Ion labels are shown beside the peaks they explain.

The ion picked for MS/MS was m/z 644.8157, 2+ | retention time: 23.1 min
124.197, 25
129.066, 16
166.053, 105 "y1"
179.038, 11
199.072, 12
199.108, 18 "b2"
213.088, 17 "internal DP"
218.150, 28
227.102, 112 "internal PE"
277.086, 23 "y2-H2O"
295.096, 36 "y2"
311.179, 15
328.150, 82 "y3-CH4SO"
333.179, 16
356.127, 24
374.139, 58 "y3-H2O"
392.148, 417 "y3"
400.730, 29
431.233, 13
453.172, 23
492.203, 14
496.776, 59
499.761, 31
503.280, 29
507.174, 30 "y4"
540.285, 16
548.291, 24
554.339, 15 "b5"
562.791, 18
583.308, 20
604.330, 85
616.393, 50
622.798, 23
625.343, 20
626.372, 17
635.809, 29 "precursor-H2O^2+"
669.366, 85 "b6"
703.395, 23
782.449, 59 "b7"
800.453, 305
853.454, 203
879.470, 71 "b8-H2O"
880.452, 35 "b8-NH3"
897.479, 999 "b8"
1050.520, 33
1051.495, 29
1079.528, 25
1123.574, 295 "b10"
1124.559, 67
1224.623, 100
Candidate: TPRKADLDPEM[Oxidation] (confidence 0.99)
Monoisotopic mass: 1287.6129 Da; Precursor error: +3.1 ppm; Bonds covered: 7 of 10; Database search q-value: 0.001; Observed mass: 1287.617 Da; Residues the ladder does not order: T1-P2, R3-A5

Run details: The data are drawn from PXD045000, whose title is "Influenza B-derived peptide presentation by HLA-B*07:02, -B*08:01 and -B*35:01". Organism(s): Homo sapiens. The sample: strain: C1R.B*35:01; material: B-lymphoblastoid cells; genotype: transfected with HLA-B*35:01; treatment: uninfected; extract: HLA class I peptides immunopurified with W6/32 antibody; fraction: pool 3. Peptides analyzed as is, no protease digest. Measured on Q Exactive.